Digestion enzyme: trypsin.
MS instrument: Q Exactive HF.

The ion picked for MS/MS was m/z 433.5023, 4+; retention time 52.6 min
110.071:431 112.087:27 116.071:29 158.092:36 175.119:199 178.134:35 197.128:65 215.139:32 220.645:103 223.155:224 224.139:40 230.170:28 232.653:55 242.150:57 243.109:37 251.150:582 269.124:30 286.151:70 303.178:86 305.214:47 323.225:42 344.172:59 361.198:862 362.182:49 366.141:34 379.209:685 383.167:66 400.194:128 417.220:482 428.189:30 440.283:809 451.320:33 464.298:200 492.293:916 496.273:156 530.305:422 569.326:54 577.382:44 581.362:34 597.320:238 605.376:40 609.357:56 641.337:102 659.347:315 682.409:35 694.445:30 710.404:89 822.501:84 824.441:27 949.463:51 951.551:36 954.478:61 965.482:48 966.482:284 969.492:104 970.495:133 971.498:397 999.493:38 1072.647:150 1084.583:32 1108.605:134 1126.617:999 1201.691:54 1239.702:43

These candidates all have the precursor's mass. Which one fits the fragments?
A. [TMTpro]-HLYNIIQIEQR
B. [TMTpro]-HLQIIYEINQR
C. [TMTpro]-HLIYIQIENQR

B, [TMTpro]-HLQIIYEINQR. How many b and y ions match? 2 for A, 7 for B and 5 for C.

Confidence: very high, 99%
Fragment matches:
- 110.071: H immonium
- 112.087: R-NH3 immonium
- 158.092: y(1)-NH3
- 175.119: y(1)
- 286.151: y(2)-NH3
- 303.178: y(2)
- 305.214: cleaved tag
- 400.194: y(3)-NH3
- 417.220: y(3)
- 530.305: y(4)
- 641.337: y(5)-H2O
- 659.347: y(5)
- 1072.647: b(6)
- 1201.691: b(7)